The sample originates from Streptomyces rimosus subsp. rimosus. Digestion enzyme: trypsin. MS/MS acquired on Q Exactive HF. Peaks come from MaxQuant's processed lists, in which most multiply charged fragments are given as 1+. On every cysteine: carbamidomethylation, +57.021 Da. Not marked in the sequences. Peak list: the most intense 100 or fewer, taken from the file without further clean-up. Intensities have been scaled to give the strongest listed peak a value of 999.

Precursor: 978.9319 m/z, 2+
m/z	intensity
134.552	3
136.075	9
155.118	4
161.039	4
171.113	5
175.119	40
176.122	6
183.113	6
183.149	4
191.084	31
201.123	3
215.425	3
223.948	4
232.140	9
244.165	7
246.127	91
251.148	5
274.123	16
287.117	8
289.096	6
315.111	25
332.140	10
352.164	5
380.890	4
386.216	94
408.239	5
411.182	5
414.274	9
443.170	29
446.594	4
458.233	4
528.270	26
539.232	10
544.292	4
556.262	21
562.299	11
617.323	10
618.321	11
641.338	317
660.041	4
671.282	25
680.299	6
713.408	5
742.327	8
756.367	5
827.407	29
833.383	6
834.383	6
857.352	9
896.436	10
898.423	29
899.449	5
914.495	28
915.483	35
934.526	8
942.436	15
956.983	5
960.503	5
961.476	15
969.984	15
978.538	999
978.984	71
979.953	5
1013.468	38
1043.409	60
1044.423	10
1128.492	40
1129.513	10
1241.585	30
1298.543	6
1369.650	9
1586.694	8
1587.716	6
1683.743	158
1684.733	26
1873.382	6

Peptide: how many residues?
19 residues in total.

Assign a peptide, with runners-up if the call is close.
CIPGCQLDADADPGTPGGR (99%)

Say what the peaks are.
175.119 = y1 | 232.140 = y2 | 386.216 = y4 | 544.292 = y6 | 641.338 = y7 | 756.367 = y8 | 827.407 = y9 | 942.436 = y10 | 1013.468 = y11 | 1128.492 = y12 | 1241.585 = y13 | 1369.650 = y14 | 1586.694 = y16 | 1683.743 = y17 | 274.123 = b2 | 833.383 = y17-18(2+) | 246.127 = a2 | 289.096 = internal CQ | 315.111 = internal PGC | 443.170 = internal PGCQ | 671.282 = internal PGCQLD | 176.122 = y1+i | 1684.733 = y17+i

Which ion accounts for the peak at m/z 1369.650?
m/z: 1369.650 | Ion: y14 | Description: the last 14 residues (QLDADADPGTPGGR), charge 1+

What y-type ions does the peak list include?
y1, y2, y4, y6, y7, y8, y9, y10, y11, y12, y13, y14, y16 and y17.